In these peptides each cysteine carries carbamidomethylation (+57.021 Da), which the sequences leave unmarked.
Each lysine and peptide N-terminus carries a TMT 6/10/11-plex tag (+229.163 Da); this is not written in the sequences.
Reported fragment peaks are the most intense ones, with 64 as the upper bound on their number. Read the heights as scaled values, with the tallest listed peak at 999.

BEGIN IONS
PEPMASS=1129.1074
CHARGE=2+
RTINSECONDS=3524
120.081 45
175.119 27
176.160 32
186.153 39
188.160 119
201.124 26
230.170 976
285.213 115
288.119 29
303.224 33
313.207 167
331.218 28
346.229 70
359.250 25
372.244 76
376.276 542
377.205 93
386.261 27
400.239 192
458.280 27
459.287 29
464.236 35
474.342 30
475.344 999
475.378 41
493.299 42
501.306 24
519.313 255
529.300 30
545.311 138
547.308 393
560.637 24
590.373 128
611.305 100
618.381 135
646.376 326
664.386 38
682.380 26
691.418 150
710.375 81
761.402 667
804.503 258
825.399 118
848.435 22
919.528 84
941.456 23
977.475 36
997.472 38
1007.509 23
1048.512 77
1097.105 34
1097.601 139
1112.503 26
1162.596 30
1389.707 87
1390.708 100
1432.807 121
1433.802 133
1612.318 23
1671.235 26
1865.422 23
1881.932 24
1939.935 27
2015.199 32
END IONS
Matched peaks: 376.276 (y(1)), 475.344 (y(2)), 590.373 (y(3)), 691.418 (y(4)), 804.503 (y(5)), 919.528 (y(6)), 1432.807 (y(11)), 377.205 (b(1)), 464.236 (b(2)), 611.305 (b(3)), 710.375 (b(4)), 825.399 (b(5)), 1112.503 (b(8)), 1881.932 (b(15)), 359.250 (y(1)-NH3), 664.386 (y(10)-H2O^2), 400.239 (b(2)-CH4SO), 547.308 (b(3)-CH4SO), 646.376 (b(4)-CH4SO), 761.402 (b(5)-CH4SO), 848.435 (b(6)-CH4SO), 977.475 (b(7)-CH4SO), 1048.512 (b(8)-CH4SO), 1389.707 (b(11)-CH4SO), 682.380 (a(4)), 1097.105 (precursor-CH4SO^2), 288.119 (internal-SEA), 120.081 (F immonium), 230.170 (tag ion), 1390.708 (b(11)-CH4SO iso1), 1433.802 (y(11) iso1)
Match: M[+15.9949]SFVN[+0.9840]SEAILDITDVK (confidence 0.99)
Monoisotopic mass: 2256.1965 Da | Cleavages seen: 12 of 15 | Protein's organism: Mus musculus | Observed mass: 2256.200 Da

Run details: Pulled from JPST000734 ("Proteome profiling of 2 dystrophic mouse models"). The specimen is from Mus musculus. The sample: strain: C57BL/6 background; material: tibialis anterior muscle; health: mixed: healthy and Duchenne muscular dystrophy models; time: 16 weeks of age; multiplexed genotypes: wild type, mdx, mdx52 (3 mice each); fraction: IEF fraction 04. The protease used was trypsin. Tandem mass spectra were obtained on Q Exactive by means of HCD fragmentation.